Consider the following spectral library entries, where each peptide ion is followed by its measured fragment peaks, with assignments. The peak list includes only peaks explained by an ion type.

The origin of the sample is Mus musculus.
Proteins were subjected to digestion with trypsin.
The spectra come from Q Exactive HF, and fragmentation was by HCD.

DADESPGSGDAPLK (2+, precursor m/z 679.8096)
129.102	98	y1-H2O
130.086	63	y1-NH3
147.113	145	y1
159.077	163	a2
187.072	224	b2
199.071	48	int. ES-H2O
217.082	71	int. ES
245.076	269	int. DE
284.088	43	b3-H2O
302.098	254	b3
314.098	73	int. DES-H2O
332.109	170	int. DES
357.249	144	y3
403.146	51	a4
414.162	44	int. PGSGD
421.224	171	y9++
428.287	142	y4
431.141	89	b4
485.201	42	int. PGSGDA
500.160	47	b5-H2O
518.175	69	b5
600.334	59	y6
670.337	47	y7-NH3
687.368	61	y7
744.394	103	y8
823.429	46	y9-H2O
841.442	999	y9
928.474	342	y10
1057.522	58	y11
1172.542	58	y12
ID confidence: firm

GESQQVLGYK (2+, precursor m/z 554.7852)
101.071	301	imm Q
102.055	316	imm E
129.102	870	y1-H2O
130.086	595	y1-NH3
136.076	532	imm Y
147.113	999	y1
159.077	824	a2
187.072	679	b2
216.099	327	int. SQ
310.176	233	y2
367.197	575	y3
480.288	492	y4
579.351	264	y5
690.376	211	y6-NH3
707.412	546	y6
818.438	167	y7-NH3
835.462	212	y7
922.502	677	y8
962.462	75	b9
ID confidence: firm

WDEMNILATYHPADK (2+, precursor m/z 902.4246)
102.056	252	imm E
110.072	488	imm H
129.102	323	y1-H2O
130.086	196	y1-NH3
136.076	194	imm Y
147.113	435	y1
159.092	428	imm W
262.139	349	y2
302.112	248	b2
430.231	874	y4
431.157	410	b3
473.215	150	int. ATYH
567.294	202	y5
659.214	143	b5-NH3
772.301	136	b6-NH3
789.323	192	b6
831.399	315	y7
884.435	158	y8-H2O
885.413	171	y8-NH3
1015.524	999	y9
1128.606	255	y10
1242.651	278	y11
ID confidence: firm